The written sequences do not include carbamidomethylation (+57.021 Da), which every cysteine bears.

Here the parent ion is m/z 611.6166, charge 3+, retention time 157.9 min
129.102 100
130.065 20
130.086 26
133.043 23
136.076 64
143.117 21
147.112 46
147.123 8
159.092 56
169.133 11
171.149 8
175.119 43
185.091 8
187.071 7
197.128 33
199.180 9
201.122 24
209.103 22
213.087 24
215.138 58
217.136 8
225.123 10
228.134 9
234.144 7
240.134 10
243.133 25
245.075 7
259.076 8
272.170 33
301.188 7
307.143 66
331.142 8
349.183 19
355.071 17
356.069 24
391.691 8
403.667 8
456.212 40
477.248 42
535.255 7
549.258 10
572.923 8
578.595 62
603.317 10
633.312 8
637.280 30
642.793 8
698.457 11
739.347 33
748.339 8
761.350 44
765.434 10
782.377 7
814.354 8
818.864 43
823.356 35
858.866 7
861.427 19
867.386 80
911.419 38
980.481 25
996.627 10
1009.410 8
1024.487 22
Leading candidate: VPDNRELGEWCGLCK
P(correct): 99%
Alternatives: none found
Theoretical neutral mass: 1831.8345 Da; Share of listed intensity explained: 47%; Neutral mass: 1831.828 Da; Order not shown by the fragments: N4-E9, G12-L13
Peak annotations: 129.10 [y1-H2O+]; 867.39 [y14++]; 307.14 [y2+]; 578.60 [y14+++]; 159.09 [imm W]; 147.11 [y1+]; 761.35 [y12++]; 818.86 [y13++]; 477.25 [y4+]; 823.36 [y6+]; 197.13 [b2+]; 637.28 [y5+]; 130.09 [y1-NH3+]; 133.04 [imm C(cam)]; 169.13 [a2+]; 331.14 [int. CGL]; 403.67 [y6-NH3++]; 858.87 [y14-NH3++]

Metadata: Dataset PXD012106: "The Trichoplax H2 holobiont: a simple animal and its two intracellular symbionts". In terms of species, the sample is from Trichoplax sp. H2. The digestion used trypsin. Mass spectrometer: Q Exactive. Fragmentation method: HCD.